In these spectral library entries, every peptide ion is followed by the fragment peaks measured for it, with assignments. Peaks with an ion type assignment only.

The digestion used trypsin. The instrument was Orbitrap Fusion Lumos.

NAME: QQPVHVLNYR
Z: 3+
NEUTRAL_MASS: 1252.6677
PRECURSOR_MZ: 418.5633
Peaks
136.076 = 0.041 imm Y, 158.093 = 0.024 y_1-NH3+, 169.134 = 0.124 int. PV-CO, 175.119 = 0.100 y_1+, 197.129 = 0.027 int. PV
209.140 = 0.126 int. VH-CO, 228.135 = 0.026 int. LN, 237.135 = 0.140 int. VH, 239.115 = 0.118 b_2-H2O+, 240.099 = 0.096 b_2-NH3+
257.125 = 0.021 b_2+, 321.157 = 0.061 y_2-NH3+, 334.188 = 0.115 int. PVH, 336.170 = 0.025 b_3-H2O+, 338.183 = 0.060 y_2+
391.200 = 0.022 int. LNY, 433.256 = 0.038 int. PVHV, 435.235 = 0.226 b_4-H2O+, 452.226 = 0.245 y_3+, 548.284 = 0.037 y_4-NH3+
565.312 = 0.802 y_4+, 572.296 = 0.258 b_5-H2O+, 647.352 = 0.024 y_5-NH3+, 664.380 = 0.720 y_5+, 784.412 = 0.029 y_6-NH3+
801.438 = 1.000 y_6+, 900.505 = 0.163 y_7+, 997.554 = 0.102 y_8+, 1108.596 = 0.102 y_9-NH3+
//
Confidence: confident

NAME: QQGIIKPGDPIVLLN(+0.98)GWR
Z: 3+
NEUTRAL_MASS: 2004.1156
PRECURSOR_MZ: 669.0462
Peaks
175.118 = 0.094 y_1+, 183.148 = 0.123 int. PI-CO, 211.144 = 0.098 int. PI, 239.114 = 0.076 b_2-H2O+, 240.098 = 0.093 b_2-NH3+
242.186 = 0.070 int. IK, 257.124 = 0.051 b_2+, 270.108 = 0.180 int. PGD, 296.135 = 0.044 b_3-H2O+, 297.119 = 0.086 b_3-NH3+
310.212 = 0.062 int. PIV, 367.160 = 0.052 int. PGDP, 398.203 = 0.151 int. KPGD, 409.219 = 0.131 b_4-H2O+, 410.204 = 0.232 b_4-NH3+
418.219 = 0.895 y_3+, 480.244 = 0.074 int. PGDPI, 508.780 = 0.046 b_10-H2O++, 515.236 = 0.048 y_4-H2O+, 516.221 = 0.117 y_4-NH3+
522.304 = 0.168 b_5-H2O+, 523.289 = 0.152 b_5-NH3+, 533.247 = 0.813 y_4+, 579.315 = 0.046 int. PGDPIV, 629.307 = 0.050 y_5-NH3+
646.330 = 0.764 y_5+, 650.397 = 0.126 b_6-H2O+, 747.450 = 0.047 b_7-H2O+, 759.414 = 0.790 y_6+, 804.467 = 0.047 b_8-H2O+
858.483 = 1.000 y_7+, 919.497 = 0.312 b_9-H2O+, 920.484 = 0.657 b_9-NH3+, 971.563 = 0.121 y_8+, 1017.541 = 0.160 b_10-NH3+
1068.617 = 0.744 y_9+, 1129.638 = 0.155 b_11-H2O+, 1130.619 = 0.199 b_11-NH3+, 1228.701 = 0.073 b_12-H2O+, 1240.669 = 0.069 y_11+
1337.715 = 0.478 y_12+, 1465.821 = 0.100 y_13+
//
Confidence: confident

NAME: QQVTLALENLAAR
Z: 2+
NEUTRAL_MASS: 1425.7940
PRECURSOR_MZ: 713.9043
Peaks
173.128 = 0.032 int. VT-CO, 175.119 = 0.115 y_1+, 183.113 = 0.040 int. VT-H2O, 185.128 = 0.024 int. LA, 187.143 = 0.041 int. TL-CO
201.123 = 0.055 int. VT, 215.139 = 0.038 int. TL, 239.114 = 0.229 b_2-H2O+, 240.098 = 0.219 b_2-NH3+, 246.155 = 0.026 y_2+
257.124 = 0.108 b_2+, 317.194 = 0.036 y_3+, 338.182 = 0.091 b_3-H2O+, 339.166 = 0.111 b_3-NH3+, 356.192 = 0.048 b_3+
357.175 = 0.029 int. LEN, 428.213 = 0.025 int. ALEN, 430.279 = 0.031 y_4+, 439.232 = 0.038 b_4-H2O+, 440.213 = 0.170 b_4-NH3+
544.321 = 0.153 y_5+, 623.349 = 0.028 b_6-H2O+, 624.337 = 0.026 b_6-NH3+, 673.363 = 0.225 y_6+, 786.446 = 0.427 y_7+
857.484 = 1.000 y_8+, 970.568 = 0.489 y_9+, 1053.612 = 0.033 y_10-H2O+, 1071.616 = 0.936 y_10+, 1152.671 = 0.023 y_11-H2O+
1170.685 = 0.654 y_11+, 1281.727 = 0.038 y_12-NH3+
//
Confidence: confident

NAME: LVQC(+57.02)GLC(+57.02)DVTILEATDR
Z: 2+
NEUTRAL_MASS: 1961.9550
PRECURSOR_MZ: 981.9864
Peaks
175.119 = 0.328 y_1+, 185.164 = 0.181 a_2+, 213.160 = 0.106 b_2+, 218.059 = 0.056 int. C(+57.02)G, 228.134 = 0.043 int. VQ
273.120 = 0.039 y_2-NH3+, 276.065 = 0.043 int. C(+57.02)D, 289.097 = 0.075 int. QC(+57.02), 290.147 = 0.043 y_2+, 331.144 = 0.143 int. C(+57.02)GL
341.218 = 0.108 b_3+, 346.119 = 0.072 int. QC(+57.02)G, 374.167 = 0.037 y_3-NH3+, 391.195 = 0.067 y_3+, 459.200 = 0.083 int. QC(+57.02)GL
462.231 = 0.334 y_4+, 591.274 = 0.156 y_5+, 704.357 = 0.358 y_6+, 817.443 = 0.177 y_7+, 866.902 = 0.134 y_15-H2O++
918.488 = 0.662 y_8+, 1017.557 = 0.599 y_9+, 1114.570 = 0.050 y_10-H2O+, 1132.585 = 0.486 y_10+, 1275.596 = 0.041 y_11-NH3+
1292.610 = 1.000 y_11+, 1405.700 = 0.180 y_12+, 1462.722 = 0.791 y_13+, 1605.713 = 0.057 y_14-NH3+, 1622.747 = 0.547 y_14+
//
Confidence: confident